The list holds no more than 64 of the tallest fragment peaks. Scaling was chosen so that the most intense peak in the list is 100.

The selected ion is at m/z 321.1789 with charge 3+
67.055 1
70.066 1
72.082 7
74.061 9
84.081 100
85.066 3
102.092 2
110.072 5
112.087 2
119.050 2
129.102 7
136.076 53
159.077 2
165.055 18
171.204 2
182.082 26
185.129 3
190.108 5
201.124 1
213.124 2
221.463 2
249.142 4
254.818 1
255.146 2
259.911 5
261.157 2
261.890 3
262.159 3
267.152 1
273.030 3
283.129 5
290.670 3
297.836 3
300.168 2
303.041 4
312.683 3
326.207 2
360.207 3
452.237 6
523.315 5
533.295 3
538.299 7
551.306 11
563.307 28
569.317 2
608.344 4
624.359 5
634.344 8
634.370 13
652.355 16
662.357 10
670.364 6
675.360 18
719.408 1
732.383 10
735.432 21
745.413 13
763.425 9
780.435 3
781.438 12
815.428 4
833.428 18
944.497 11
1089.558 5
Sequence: KTGHRVTY - almost certain, 99%
Modified residues: none | Formula: C42H68N14O12 | Theoretical neutral mass: 960.5141 Da | Intensity explained: 56% | Bond coverage: 7 of 7 | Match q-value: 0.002 | From protein: Ubiquitin carboxyl-terminal hydrolase 47 (USP47, Q96K76)
Peak labels: 72.082 -> immonium V | 74.061 -> immonium T | 84.081 -> immonium K-NH3 | 110.072 -> immonium H | 112.087 -> immonium R-NH3 | 136.076 -> immonium Y | 182.082 -> y1 | 213.124 -> b2-NH3 | 283.129 -> y2 | 290.670 -> b5 2+ | 452.237 -> int TGHR | 538.299 -> y4 | 563.307 -> b5-NH3 | 675.360 -> y5 | 732.383 -> y6 | 763.425 -> b7-NH3 | 833.428 -> y7

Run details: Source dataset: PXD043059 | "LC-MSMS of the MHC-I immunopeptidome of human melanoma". Taxon: Homo sapiens. Experimental condition: extract: MHC class I immunoprecipitated peptides. No enzymatic digestion preceded the measurement of these peptides. The data come from orbitrap.